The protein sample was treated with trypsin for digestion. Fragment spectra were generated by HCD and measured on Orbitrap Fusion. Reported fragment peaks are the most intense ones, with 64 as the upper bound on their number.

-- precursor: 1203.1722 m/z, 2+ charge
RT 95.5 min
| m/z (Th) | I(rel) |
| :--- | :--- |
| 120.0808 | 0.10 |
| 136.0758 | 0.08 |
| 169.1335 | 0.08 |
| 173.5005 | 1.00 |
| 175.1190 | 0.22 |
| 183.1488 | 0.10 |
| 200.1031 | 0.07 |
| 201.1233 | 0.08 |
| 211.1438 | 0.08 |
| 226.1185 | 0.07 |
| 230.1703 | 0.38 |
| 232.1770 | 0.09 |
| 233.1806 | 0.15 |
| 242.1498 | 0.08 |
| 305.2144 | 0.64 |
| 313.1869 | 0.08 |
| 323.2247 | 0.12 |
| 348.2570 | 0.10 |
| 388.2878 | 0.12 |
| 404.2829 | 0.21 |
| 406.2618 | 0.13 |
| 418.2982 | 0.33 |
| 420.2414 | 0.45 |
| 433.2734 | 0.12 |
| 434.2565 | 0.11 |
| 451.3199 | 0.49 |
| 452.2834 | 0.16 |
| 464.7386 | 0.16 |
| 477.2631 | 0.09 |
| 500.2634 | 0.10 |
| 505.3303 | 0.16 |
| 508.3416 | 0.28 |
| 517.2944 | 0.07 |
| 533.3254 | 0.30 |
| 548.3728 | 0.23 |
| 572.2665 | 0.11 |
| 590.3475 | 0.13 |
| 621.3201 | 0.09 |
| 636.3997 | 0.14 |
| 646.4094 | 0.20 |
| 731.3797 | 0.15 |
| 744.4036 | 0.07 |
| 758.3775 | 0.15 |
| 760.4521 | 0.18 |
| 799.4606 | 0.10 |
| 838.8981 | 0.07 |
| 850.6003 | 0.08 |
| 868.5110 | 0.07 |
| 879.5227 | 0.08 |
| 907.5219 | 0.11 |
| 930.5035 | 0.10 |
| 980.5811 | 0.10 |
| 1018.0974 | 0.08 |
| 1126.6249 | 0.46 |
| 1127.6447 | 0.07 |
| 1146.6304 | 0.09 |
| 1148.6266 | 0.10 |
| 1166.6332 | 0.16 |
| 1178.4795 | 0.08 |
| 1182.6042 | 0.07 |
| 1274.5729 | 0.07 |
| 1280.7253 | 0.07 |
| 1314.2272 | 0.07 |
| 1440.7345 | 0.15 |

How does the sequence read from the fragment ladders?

For precursor m/z 1203.1722 and charge 2+: neutral mass 2404.330 Da.

Stepping through the y ions from the C-terminus, beginning from water plus a proton (19.018):
y1 451.3199: +432.3021 = K(+304.21)
y2 508.3416: +57.0217 = G
y3 636.3997: +128.0581 = Q
y4 799.4606: +163.0609 = Y
y5 930.5035: +131.0429 = M
y7 1126.6249: +196.1214 = perhaps P + V (order unknown)
Whole peptide (MH+) minus the last y ion: 1278.71 = an unresolved gap

Reading the b ions from the N-terminus, with a proton (1.007) as the start:
b1 420.2414: +419.2341 = D with the terminal +304.21
b2 533.3254: +113.0840 = L/I
b3 646.4094: +113.0840 = L/I
b4 760.4521: +114.0427 = N
b5 907.5219: +147.0698 = F
b? 1166.6332: +259.1113 = perhaps C(+57.02) + V, or M + Q (order unknown)

Between the cleavages of b 1166.6332 and y 1126.6249, by the precursor mass: 113.09 = L/I

Partial sequence: [+304.2071]-DLLNF[259.1113]L[196.1214]MYQGK[+304.2071]. Mass does not tell L from I, so L stands for either.

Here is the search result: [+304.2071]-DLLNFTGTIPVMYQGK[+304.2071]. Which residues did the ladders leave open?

Gap 259.1113 -> TGT (259.117)
Gap 196.1214 -> PV (196.121)
Total: 2404.332 Da calculated, 2404.330 Da from the precursor.

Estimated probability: 99%
Matched peaks: F immonium at 120.0808, Y immonium at 136.0758, cleaved tag at 305.2144, b1 at 420.2414, y1 at 451.3199, a2 at 505.3303, y2 at 508.3416, b2 at 533.3254, y3 at 636.3997, b3 at 646.4094, b4 at 760.4521, y4 at 799.4606, a5 at 879.5227, b5 at 907.5219, y5 at 930.5035, y7 at 1126.6249, b8-H2O at 1148.6266, b8 at 1166.6332